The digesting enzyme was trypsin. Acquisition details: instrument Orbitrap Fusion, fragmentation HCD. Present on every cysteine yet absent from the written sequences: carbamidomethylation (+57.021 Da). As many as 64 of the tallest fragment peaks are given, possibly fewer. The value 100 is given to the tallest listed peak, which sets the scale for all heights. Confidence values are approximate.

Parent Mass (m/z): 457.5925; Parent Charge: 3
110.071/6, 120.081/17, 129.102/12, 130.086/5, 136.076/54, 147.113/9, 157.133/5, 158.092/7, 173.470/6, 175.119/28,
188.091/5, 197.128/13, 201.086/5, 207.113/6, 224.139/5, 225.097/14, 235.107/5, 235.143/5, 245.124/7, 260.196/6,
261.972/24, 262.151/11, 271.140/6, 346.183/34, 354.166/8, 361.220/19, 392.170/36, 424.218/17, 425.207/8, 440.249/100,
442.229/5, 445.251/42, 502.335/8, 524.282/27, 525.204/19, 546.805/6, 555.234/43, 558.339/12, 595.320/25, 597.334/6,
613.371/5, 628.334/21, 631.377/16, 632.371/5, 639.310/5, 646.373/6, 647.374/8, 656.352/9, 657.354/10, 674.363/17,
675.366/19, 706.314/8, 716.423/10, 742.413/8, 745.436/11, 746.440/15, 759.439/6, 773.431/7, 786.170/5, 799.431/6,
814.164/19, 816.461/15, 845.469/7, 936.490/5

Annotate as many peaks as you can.
147.113 is y(1)+, 260.196 is y(2)+, 502.335 is y(3)+, 631.377 is y(4)+, 759.439 is y(5)+, 816.461 is y(6)+, 442.229 is b(4)+, 129.102 is y(1)-H2O+, 130.086 is y(1)-NH3+, 613.371 is y(4)-H2O+, 742.413 is y(5)-NH3+, 799.431 is y(6)-NH3+, 224.139 is b(2)-H2O+, 354.166 is b(3)-NH3+, 424.218 is b(4)-H2O+, 425.207 is b(4)-NH3+

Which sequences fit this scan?
1. QLEALGQEK[GG]LK - almost certain

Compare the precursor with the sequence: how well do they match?
The expected m/z is 457.5928, making the error -0.6 ppm.